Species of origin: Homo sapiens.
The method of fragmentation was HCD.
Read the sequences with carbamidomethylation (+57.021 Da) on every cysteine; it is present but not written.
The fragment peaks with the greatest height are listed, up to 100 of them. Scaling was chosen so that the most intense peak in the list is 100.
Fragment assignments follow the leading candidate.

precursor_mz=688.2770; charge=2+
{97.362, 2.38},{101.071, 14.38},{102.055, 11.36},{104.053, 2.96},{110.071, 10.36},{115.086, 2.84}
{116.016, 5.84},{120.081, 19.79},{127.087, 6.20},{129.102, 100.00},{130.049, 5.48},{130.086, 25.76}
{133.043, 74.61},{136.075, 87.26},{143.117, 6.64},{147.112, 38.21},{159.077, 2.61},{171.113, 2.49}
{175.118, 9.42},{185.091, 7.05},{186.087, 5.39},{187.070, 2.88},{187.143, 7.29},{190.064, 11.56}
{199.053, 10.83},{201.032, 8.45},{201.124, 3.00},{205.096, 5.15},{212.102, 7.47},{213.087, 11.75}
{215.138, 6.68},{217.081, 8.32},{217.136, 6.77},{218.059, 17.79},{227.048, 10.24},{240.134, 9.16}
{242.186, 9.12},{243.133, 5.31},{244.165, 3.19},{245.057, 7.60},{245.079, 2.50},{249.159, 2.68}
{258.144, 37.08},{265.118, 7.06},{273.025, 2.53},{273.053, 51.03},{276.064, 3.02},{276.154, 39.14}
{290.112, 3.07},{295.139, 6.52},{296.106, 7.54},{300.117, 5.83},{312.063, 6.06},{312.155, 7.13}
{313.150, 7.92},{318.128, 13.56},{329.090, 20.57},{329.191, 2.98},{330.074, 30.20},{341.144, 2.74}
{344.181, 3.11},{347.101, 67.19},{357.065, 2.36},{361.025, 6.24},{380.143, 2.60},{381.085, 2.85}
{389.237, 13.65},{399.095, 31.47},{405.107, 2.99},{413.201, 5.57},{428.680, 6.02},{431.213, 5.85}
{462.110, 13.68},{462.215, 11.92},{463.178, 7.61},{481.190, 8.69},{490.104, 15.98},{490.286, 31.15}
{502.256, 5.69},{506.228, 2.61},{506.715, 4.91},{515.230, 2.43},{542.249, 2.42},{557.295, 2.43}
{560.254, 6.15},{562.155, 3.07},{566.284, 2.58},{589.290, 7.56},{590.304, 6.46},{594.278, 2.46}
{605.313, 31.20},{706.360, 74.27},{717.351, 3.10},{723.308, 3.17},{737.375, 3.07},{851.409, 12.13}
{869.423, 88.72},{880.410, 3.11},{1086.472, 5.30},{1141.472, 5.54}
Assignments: 147.11 -> y1 +K, 276.15 -> y2 +E, 389.24 -> y3 +L, 490.29 -> y4 +T, 605.31 -> y5 +D, 706.36 -> y6 +T, 869.42 -> y7 +Y, 515.23 -> y8(2+) +C, 1086.47 -> y9 +G, 347.10 -> b3 +CEG, 129.10 -> y1-18, 130.09 -> y1-17, 258.14 -> y2-18, 851.41 -> y7-18, 506.23 -> y8-18(2+), 506.72 -> y8-17(2+), 329.09 -> b3-18, 133.04 -> a1, 159.08 -> EG-28 internal, 187.07 -> EG internal, 187.14 -> TL-28 internal, 190.06 -> GC-28 internal, 215.14 -> TL internal, 217.08 -> TD internal, 218.06 -> GC internal, 243.13 -> LE internal, 265.12 -> YT internal, 300.12 -> TDT-18 internal, 318.13 -> TDT internal, 344.18 -> TLE internal, 380.14 -> YTD internal, 431.21 -> TDTL internal, 481.19 -> YTDT internal, 102.06 -> imm(E), 136.08 -> imm(Y)
Putative peptide: CEGCYTDTLEK
Confidence: 0.99
Monoisotopic mass: 1374.5432 Da | Bonds covered: 9 of 10 | Protein match: Zyxin (ZYX, Q15942)